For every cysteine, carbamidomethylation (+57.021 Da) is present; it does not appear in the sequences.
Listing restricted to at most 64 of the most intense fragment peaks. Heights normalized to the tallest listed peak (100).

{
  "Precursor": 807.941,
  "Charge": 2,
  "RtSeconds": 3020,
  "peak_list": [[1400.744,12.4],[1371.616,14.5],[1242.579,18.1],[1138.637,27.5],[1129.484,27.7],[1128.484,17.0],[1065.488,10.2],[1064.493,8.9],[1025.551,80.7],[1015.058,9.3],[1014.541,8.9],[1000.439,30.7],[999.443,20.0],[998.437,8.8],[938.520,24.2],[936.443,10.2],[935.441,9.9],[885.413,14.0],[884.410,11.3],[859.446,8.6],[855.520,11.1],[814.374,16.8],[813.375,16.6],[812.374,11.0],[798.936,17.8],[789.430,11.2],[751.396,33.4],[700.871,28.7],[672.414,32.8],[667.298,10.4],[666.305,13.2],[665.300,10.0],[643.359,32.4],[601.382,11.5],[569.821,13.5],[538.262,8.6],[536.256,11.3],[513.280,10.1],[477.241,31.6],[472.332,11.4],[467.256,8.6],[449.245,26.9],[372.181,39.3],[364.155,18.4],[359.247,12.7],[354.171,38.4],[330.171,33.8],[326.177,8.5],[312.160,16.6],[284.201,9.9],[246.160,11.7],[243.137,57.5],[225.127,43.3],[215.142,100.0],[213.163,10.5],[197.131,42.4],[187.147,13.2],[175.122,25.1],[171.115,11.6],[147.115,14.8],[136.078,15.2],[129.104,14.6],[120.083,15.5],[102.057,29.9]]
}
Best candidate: ITDFLSEHAEIIAR
Estimated confidence: high
Elemental formula: C72H115N19O23
Calculated mass: 1613.8413 Da
Explained intensity: 60%
Protein's organism: Brochothrix thermosphacta
Peak annotations: 175.122 y(1); 246.160 y(2); 359.247 y(3); 472.332 y(4); 672.414 y(6); 938.520 y(8); 1025.551 y(9); 513.280 y(9)++; 1138.637 y(10); 569.821 y(10)++; 643.359 y(11)++; 1400.744 y(12); 700.871 y(12)++; 751.396 y(13)++; 215.142 b(2); 330.171 b(3); 477.241 b(4); 197.131 b(2)-H2O; 312.160 b(3)-H2O; 187.147 a(2); 449.245 a(4); 798.936 prec-H2O++; 225.127 int(EI-H2O); 243.137 int(EI); 364.155 int(TDF); 102.057 imm(E); 120.083 imm(F)

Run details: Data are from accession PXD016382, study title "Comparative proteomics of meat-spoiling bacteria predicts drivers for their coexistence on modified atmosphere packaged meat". Sample conditions: material: bacterial cells; medium: meat simulation medium; time: exponential growth phase. Proteolytic enzyme: trypsin. Setup: Q Exactive HF-X, HCD.